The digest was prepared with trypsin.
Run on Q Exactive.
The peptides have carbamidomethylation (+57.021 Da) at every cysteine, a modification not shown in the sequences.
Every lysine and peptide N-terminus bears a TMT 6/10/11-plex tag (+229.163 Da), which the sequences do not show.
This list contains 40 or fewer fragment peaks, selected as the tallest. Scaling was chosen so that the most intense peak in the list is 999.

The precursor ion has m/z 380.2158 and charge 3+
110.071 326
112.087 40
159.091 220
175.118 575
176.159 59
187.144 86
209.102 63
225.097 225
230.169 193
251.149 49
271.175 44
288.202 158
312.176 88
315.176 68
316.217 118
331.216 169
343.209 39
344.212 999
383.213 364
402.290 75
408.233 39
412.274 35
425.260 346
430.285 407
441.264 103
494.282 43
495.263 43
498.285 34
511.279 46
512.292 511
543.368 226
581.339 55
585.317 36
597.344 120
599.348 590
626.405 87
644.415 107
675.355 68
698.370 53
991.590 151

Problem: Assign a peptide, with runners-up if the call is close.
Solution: NPWSHLR
Posterior probability: 99%

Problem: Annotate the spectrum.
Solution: imm. H (110.071) | imm. R-NH3 (112.087) | imm. W (159.091) | y1 (175.118) | internal SH (225.097) | cleaved tag (230.169) | internal HL (251.149) | y2-NH3 (271.175) | y2 (288.202) | a1 (316.217) | b1 (344.212) | y3-NH3 (408.233) | y3 (425.260) | b2 (441.264) | y4-H2O (494.282) | y4-NH3 (495.263) | y4 (512.292) | a3 (599.348) | y5 (698.370)